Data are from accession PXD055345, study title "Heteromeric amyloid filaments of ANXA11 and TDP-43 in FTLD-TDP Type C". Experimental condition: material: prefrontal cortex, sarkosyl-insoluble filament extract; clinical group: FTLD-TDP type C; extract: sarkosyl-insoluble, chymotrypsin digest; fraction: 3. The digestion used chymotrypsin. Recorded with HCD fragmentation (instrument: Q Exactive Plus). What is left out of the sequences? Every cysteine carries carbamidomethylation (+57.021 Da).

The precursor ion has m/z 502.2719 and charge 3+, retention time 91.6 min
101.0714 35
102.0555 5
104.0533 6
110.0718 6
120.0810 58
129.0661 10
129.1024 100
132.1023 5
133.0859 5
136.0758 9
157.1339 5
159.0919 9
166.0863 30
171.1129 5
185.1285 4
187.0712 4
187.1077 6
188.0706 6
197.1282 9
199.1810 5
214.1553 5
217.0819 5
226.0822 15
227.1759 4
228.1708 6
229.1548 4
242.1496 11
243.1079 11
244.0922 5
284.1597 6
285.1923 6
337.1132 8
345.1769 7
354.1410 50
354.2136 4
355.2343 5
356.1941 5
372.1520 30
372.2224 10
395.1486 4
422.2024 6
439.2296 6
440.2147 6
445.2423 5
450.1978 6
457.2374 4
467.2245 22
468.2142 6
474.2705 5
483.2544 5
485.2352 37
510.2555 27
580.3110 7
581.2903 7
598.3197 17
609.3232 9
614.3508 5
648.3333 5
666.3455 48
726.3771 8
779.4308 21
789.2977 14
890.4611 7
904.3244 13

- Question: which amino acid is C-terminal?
  F, that is, phenylalanine.

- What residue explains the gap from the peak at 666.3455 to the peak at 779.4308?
  Subtraction gives 113.0853, which matches the residue mass of leucine or isoleucine (L/I) (113.0841).

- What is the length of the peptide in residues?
  13 amino acid residues.

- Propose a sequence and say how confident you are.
  1. ENQLLQIGVKSEF	confident, 99%

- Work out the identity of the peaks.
  120.0810,F immonium
354.1410,b3-18
666.3455,y6
485.2352,b4
101.0714,Q immonium
372.1520,b3
166.0863,y1
510.2555,y4
467.2245,b4-18
779.4308,y7
598.3197,b5
226.0822,b2-18
242.1496,int. QL
243.1079,int. NQ
372.2224,int. GVKS
609.3232,y5
726.3771,b6
345.1769,int. KSE
581.2903,b5-17
580.3110,b5-18
890.4611,y8-17
285.1923,int. GVK
228.1708,int. VK
199.1810,int. LL-28
445.2423,y8-18^2
102.0555,a1
356.1941,int. NQL
648.3333,y6-18
217.0819,int. SE
171.1129,int. IG
214.1553,int. QL-28
244.0922,b2
355.2343,int. QLL
227.1759,int. LL
457.2374,a4

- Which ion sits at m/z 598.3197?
  Identity of m/z 598.3197: b5 - the first 5 residues (ENQLL), charge 1+.

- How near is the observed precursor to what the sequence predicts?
  Calculated m/z 502.2717 implies an error of +0.4 ppm.

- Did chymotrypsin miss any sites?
  Cleavage did not occur after L4 and L5; the total is 2.

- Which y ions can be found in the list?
  y1, y4, y5, y6 and y7.